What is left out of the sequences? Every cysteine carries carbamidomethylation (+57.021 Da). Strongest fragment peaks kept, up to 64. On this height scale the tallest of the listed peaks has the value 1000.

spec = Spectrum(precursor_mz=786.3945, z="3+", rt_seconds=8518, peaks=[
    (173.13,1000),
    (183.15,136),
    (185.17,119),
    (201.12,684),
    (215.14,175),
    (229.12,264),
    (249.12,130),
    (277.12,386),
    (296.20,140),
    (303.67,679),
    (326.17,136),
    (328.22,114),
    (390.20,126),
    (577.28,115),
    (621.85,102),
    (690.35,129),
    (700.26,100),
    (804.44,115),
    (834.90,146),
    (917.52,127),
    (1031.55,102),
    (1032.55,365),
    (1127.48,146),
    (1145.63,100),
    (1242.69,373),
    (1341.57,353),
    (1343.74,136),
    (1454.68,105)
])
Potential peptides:
#1 SLFELVTLLVDNANKYCDDK (prob. 90%)
Formula: C104H165N25O35S
Theoretical neutral mass: 2356.1621 Da
Share of listed intensity explained: 40%
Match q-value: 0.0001
Protein match: histidine kinase (IGS65_003555, A0AAX1K4I9)
Species: Streptococcus mutans
Observed mass: 2356.162 Da
Peak identities: {"173.13": "a2", "201.12": "b2", "328.22": "int(TLL)", "390.20": "int(LFE)", "700.26": "y5", "834.90": "y14^2+", "1127.48": "y9", "1341.57": "y11"}

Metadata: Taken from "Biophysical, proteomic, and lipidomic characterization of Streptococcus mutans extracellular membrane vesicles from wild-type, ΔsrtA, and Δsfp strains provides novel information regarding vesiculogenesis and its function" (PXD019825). The biological material was derived from Streptococcus mutans serotype C. Protease used: trypsin. MS instrument: Q Exactive HF.